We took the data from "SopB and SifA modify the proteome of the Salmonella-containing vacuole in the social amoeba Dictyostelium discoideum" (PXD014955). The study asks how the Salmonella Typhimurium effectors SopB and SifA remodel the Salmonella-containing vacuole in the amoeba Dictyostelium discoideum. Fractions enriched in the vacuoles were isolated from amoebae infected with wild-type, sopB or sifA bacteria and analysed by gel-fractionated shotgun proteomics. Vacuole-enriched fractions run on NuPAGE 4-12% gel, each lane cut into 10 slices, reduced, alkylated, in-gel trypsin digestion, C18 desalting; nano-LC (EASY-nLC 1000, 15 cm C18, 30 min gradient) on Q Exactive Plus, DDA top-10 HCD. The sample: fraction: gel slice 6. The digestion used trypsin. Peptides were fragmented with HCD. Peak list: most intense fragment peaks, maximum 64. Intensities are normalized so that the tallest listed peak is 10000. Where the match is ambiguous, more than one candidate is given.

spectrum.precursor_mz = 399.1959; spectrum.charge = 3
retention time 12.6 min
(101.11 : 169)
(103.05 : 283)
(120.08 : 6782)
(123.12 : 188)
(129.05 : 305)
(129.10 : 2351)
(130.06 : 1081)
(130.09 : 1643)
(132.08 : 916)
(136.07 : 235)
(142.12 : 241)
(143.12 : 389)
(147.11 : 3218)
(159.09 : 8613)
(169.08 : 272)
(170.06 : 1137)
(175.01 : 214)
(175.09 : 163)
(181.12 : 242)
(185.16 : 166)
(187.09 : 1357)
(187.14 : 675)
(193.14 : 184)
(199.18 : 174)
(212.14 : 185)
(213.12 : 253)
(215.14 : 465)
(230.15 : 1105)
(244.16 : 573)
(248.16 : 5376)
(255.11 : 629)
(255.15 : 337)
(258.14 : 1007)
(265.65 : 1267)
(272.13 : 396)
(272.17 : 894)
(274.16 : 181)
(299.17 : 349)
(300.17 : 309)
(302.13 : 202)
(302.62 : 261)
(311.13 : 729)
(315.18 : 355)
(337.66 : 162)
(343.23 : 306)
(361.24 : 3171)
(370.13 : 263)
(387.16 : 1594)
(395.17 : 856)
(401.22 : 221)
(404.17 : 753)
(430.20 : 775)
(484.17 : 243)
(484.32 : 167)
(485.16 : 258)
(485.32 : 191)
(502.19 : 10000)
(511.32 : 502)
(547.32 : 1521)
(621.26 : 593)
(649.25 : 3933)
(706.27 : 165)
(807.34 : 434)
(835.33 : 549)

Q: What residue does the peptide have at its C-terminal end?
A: That is lysine (K).

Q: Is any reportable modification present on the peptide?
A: No, none.

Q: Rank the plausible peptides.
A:
1. DRDDFWITK (99%)

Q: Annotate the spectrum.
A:
502.19,b(4)
159.09,imm(W)
120.08,imm(F)
248.16,y(2)
649.25,b(5)
147.11,y(1)
361.24,y(3)
129.10,y(1)-H2O
130.09,y(1)-NH3
387.16,b(3)
547.32,y(4)
265.65,y(4)-NH3++
230.15,y(2)-H2O
272.17,internal-WI-CO
187.14,internal-IT-CO
255.11,b(2)-NH3
621.26,a(5)
835.33,b(6)
215.14,internal-IT
807.34,a(6)
272.13,b(2)
300.17,internal-WI
343.23,y(3)-H2O
370.13,b(3)-NH3
485.16,b(4)-NH3
484.17,b(4)-H2O
181.12,y(3)++
401.22,internal-WIT
274.16,y(4)++
101.11,imm(K)

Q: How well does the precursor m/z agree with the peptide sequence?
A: Calc. m/z 399.1963, error -0.9 ppm.